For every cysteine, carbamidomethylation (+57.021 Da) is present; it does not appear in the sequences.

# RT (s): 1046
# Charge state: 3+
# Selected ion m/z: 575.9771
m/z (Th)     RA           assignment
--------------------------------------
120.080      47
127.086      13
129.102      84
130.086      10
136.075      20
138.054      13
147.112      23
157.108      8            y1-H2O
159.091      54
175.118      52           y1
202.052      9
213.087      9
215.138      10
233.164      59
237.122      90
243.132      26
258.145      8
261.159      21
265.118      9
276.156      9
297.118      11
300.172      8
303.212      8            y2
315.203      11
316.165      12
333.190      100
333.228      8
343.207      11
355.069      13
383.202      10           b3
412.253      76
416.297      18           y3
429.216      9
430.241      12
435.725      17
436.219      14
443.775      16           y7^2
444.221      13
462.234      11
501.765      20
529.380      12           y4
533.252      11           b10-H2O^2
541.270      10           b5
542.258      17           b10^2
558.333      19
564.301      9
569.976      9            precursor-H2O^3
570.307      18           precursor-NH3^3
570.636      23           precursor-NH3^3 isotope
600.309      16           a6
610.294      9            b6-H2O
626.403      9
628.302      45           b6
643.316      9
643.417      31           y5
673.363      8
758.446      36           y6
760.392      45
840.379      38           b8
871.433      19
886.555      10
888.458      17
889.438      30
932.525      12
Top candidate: RPETGSPDKDNLLKR (0.99)
Modifications: none
Intensity explained: 27%
Bonds covered: 10 of 14
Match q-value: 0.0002
Source protein: Prokaryotic ubiquitin-like protein UBact (ubact, A0A0K2G9F6)
Location: 34-48
Order not shown by the fragments: R1-E3, T4-G5, P7-D8
Likely co-fragmented peptide: TYQGQYPPAK (2+, m/z 576.78): y1 147.112, b2 265.118, y3 315.203, y4 412.253, y7 760.392, y8 888.458

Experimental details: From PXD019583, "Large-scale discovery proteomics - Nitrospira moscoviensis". Organism: Nitrospira moscoviensis. The peptides result from digestion with trypsin. Spectra from Q Exactive.